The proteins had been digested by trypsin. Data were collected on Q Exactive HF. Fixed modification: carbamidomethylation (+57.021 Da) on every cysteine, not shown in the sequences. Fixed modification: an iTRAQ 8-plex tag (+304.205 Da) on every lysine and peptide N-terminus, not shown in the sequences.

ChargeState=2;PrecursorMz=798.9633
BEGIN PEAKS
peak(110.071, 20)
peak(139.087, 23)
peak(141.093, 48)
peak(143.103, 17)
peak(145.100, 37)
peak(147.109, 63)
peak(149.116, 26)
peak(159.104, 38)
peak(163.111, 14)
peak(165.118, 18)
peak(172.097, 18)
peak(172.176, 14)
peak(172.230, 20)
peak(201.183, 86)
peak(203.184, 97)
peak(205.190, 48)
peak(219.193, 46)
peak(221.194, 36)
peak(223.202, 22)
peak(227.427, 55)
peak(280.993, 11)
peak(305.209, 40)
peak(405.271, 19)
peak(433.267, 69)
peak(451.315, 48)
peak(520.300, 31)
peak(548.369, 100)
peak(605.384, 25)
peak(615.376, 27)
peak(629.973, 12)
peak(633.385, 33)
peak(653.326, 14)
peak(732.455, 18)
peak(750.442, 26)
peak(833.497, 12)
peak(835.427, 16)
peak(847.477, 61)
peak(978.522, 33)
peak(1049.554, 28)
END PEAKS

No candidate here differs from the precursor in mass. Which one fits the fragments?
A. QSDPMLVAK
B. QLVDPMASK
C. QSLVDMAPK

QSLVDMAPK, candidate C. Totals of matched b and y ions: 3 for A, 2 for B and 10 for C.

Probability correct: 99%
Fragment annotation: y1 (451.315), y2 (548.369), y4 (750.442), b1 (433.267), b2 (520.300), b3 (633.385), b4 (732.455), b5 (847.477), b6 (978.522), b7 (1049.554), b3-H2O (615.376), a1 (405.271), a3 (605.384), tag ion (305.209)